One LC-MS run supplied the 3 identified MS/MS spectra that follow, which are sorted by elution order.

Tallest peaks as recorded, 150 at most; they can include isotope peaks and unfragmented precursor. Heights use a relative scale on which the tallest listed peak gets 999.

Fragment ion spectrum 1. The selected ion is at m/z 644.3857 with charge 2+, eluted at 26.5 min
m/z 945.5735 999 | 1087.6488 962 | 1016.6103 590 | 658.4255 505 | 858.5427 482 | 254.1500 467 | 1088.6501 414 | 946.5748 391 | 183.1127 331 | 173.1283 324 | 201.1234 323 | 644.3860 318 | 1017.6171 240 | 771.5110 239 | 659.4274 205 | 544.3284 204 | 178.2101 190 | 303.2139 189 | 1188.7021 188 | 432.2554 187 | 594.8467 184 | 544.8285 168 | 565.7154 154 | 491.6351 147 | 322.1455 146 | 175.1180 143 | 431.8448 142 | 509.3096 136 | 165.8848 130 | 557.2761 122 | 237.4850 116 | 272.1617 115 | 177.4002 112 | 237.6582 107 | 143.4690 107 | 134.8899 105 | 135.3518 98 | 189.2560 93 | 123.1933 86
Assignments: y8+ 945.5735; y10+ 1087.6488; y9+ 1016.6103; y5+ 658.4255; y7+ 858.5427; b3-H2O+ 254.1500; y10+ isotope 1088.6501; y8+ isotope 946.5748; b2-H2O+ 183.1127; a2+ 173.1283; b2+ 201.1234; prec++ 644.3860; y9+ isotope 1017.6171; y6+ 771.5110; y5+ isotope 659.4274; y10++ 544.3284; y2+ 303.2139; y11+ 1188.7021; y3+ 432.2554; y11++ 594.8467; y10++ isotope 544.8285; y1+ 175.1180; b3+ 272.1617
Peptide call: VTAASSILLEKR
ID confidence: confident
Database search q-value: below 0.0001 | Protein's organism: Flavobacterium johnsoniae

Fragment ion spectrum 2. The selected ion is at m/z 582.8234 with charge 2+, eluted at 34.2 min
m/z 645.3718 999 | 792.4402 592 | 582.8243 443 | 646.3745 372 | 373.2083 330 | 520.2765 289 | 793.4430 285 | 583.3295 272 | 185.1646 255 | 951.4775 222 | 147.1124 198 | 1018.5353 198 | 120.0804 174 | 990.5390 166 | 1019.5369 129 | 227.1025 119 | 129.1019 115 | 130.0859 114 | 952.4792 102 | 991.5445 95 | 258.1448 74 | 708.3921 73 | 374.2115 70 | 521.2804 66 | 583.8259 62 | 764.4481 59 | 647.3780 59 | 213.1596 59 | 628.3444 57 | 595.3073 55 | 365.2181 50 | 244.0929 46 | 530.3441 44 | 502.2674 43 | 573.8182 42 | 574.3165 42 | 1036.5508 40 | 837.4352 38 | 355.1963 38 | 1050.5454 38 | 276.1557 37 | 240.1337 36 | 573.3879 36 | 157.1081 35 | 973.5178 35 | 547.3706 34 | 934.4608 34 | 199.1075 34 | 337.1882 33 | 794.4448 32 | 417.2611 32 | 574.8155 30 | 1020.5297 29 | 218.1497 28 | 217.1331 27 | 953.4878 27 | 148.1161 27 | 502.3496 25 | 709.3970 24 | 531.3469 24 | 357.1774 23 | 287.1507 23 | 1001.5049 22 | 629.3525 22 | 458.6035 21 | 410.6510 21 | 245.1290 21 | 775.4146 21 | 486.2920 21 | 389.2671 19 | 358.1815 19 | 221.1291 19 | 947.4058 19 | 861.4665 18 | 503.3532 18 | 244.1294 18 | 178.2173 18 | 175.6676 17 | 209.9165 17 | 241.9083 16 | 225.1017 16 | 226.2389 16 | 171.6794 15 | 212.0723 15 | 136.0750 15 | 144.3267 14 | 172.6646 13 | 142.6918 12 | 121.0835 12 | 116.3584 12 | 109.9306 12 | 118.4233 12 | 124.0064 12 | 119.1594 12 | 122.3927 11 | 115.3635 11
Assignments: b5+ 645.3718; b6+ 792.4402; prec++ 582.8243; b5+ isotope 646.3745; y3+ 373.2083; y4+ 520.2765; b6+ isotope 793.4430; prec++ isotope 583.3295; y1+ 147.1124; b8+ 1018.5353; imm(F) 120.0804; a8+ 990.5390; b8+ isotope 1019.5369; int PE 227.1025; y1-H2O+ 129.1019; y1-NH3+ 130.0859; a8+ isotope 991.5445; y2-H2O+ 258.1448; y3+ isotope 374.2115; y4+ isotope 521.2804; prec++ 2nd isotope 583.8259; a6+ 764.4481; b5+ 2nd isotope 647.3780; b5-NH3+ 628.3444; b4+ 530.3441; y4-H2O+ 502.2674; prec-H2O++ 573.8182; prec-H2O++ isotope 574.3165; y3-H2O+ 355.1963; y2+ 276.1557; int PE-CO 199.1075; b6+ 2nd isotope 794.4448; b3+ 417.2611; prec-H2O++ 2nd isotope 574.8155; int FP-CO 217.1331; y1+ isotope 148.1161; a4+ 502.3496; b4+ isotope 531.3469; b2-NH3+ 287.1507; b8-NH3+ 1001.5049; b5-NH3+ isotope 629.3525; int FP 245.1290; b6-NH3+ 775.4146; a3+ 389.2671; y7+ 861.4665; imm(F) isotope 121.0835
Peptide call: RFLIDFPEK
ID confidence: confident
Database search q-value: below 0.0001 | Protein's organism: Flavobacterium johnsoniae

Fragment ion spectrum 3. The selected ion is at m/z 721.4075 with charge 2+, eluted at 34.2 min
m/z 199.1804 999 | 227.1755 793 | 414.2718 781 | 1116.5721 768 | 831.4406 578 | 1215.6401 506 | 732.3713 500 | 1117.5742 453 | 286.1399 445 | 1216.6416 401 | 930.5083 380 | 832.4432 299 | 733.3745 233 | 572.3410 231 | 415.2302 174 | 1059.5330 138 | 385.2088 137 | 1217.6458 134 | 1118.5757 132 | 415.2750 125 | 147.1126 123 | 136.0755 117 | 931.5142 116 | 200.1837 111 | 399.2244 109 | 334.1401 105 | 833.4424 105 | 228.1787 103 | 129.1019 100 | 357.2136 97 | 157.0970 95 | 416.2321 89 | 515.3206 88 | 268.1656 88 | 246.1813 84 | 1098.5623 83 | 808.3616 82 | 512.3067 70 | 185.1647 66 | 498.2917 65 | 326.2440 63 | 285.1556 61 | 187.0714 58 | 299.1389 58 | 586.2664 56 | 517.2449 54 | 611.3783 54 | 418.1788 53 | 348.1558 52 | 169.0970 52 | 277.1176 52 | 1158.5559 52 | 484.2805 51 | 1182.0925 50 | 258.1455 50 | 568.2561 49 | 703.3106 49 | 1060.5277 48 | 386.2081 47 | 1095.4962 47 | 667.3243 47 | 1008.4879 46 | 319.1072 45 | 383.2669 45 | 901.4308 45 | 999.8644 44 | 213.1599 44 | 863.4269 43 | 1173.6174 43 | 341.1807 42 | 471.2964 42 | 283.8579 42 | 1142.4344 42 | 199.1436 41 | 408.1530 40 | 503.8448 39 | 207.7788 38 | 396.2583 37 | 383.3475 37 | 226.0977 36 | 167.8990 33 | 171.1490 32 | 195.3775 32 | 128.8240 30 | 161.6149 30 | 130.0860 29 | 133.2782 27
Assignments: a2+ 199.1804; b2+ 227.1755; y4+ 414.2718; y11+ 1116.5721; y8+ 831.4406; y12+ 1215.6401; y7+ 732.3713; y11+ isotope 1117.5742; int VGE 286.1399; y12+ isotope 1216.6416; y9+ 930.5083; y8+ isotope 832.4432; y7+ isotope 733.3745; y6+ 572.3410; int VGEV 385.2088; y12+ 2nd isotope 1217.6458; y11+ 2nd isotope 1118.5757; y4+ isotope 415.2750; y1+ 147.1126; y9+ isotope 931.5142; a2+ isotope 200.1837; int IVGE 399.2244; y8+ 2nd isotope 833.4424; b2+ isotope 228.1787; y1-H2O+ 129.1019; int VG 157.0970; y5+ 515.3206; int PAV 268.1656; y2+ 246.1813; y11-H2O+ 1098.5623; b5+ 512.3067; int IV-CO 185.1647; y5-NH3+ 498.2917; b3+ 326.2440; int GE 187.0714; b6+ 611.3783; int VC[+57.0215]GT 418.1788; int PA 169.0970; int VGEV isotope 386.2081; int C[+57.0215]GT 319.1072; b4+ 383.2669; int IV 213.1599; int VV 199.1436; y4-H2O+ 396.2583; int VV-CO 171.1490; y1-NH3+ 130.0860
Peptide call: LIVGEVVC[+57.0215]GTPAVK
ID confidence: confident
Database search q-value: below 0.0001 | Protein's organism: Flavobacterium johnsoniae

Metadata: The sample was taken from Flavobacterium johnsoniae UW101. The sample: strain: UW101; extract: SDS-PAGE gel bands, trypsin digest. Proteins were digested with trypsin. Instrument: Orbitrap Fusion Lumos.